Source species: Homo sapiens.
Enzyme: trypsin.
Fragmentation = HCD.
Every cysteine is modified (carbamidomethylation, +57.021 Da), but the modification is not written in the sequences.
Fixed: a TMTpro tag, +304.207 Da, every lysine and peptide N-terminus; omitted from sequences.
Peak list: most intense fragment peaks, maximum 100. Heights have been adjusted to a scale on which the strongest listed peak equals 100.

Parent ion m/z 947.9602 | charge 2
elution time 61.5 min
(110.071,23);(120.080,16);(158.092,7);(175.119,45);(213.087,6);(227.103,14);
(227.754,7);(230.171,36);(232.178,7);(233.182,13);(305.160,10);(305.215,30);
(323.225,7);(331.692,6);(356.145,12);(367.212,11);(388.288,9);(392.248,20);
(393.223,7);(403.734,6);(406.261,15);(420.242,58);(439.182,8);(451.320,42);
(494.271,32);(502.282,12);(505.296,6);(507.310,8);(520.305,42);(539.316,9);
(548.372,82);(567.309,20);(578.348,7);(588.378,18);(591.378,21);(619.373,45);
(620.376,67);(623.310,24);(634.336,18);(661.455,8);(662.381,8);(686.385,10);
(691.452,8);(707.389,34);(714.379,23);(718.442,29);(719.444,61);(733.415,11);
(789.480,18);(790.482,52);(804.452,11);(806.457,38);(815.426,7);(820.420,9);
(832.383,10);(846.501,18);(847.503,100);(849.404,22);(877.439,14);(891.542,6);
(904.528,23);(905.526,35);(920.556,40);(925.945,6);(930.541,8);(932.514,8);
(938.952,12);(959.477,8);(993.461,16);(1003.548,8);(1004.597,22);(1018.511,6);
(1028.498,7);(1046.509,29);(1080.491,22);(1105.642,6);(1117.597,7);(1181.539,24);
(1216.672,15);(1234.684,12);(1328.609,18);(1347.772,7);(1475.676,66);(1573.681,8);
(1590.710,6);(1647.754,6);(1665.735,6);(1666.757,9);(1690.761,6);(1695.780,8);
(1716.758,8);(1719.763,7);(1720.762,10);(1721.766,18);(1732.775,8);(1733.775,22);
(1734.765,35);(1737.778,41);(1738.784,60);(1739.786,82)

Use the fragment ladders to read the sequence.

Precursor at m/z 947.9602 and 2+, hence neutral mass 1893.906 Da.

Starting from water plus a proton (19.018), the y series reads from the C-terminus:
y1 175.119: +156.101 = R
y3 393.223: +218.104 = tentatively A + F, order unknown
y4 494.271: +101.048 = T
y5 623.310: +129.039 = E
y7 849.404: +226.094 = tentatively E + P, order unknown
y9 993.461: +144.057 = tentatively G + S, order unknown
y10 1080.491: +87.030 = S
y11 1181.539: +101.048 = T
y12 1328.609: +147.070 = F
y13 1475.676: +147.067 = F
MH+ - last y ion: 419.24 = D with the terminal +304.21

b series, read from the N-terminus, beginning at a proton (1.007):
b1 420.242: +419.235 = D with the terminal +304.21
b2 567.309: +147.067 = F
b3 714.379: +147.070 = F
b4 815.426: +101.047 = T
b6 959.477: +144.051 = tentatively G + S, order unknown
b7 1046.509: +87.032 = S

Given the precursor mass, the b ion at 959.477 and the y ion at 993.461 break bonds that are 57.02 apart: G

These steps get as far as DFFTSGS{226.094}ET{218.104}R, leaving the gaps open.

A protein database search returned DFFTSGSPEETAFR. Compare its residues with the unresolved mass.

PE weighs 226.095, for the gap of 226.094.
AF weighs 218.106, for the gap of 218.104.
Peptide mass: 1893.907 Da (calculated).

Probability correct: 0.99
What each peak is:
120.08,imm. F
158.09,y1-NH3+
175.12,y1+
305.16,y2-NH3+
305.22,intact tag
356.15,internal PEE
392.25,a1+
393.22,y3+
420.24,b1+
494.27,y4+
539.32,a2+
567.31,b2+
623.31,y5+
686.39,a3+
714.38,b3+
815.43,b4+
832.38,y7-NH3+
849.40,y7+
938.95,p-H2O++
959.48,b6+
993.46,y9+
1018.51,a7+
1028.50,b7-H2O+
1046.51,b7+
1080.49,y10+
1181.54,y11+
1328.61,y12+
1475.68,y13+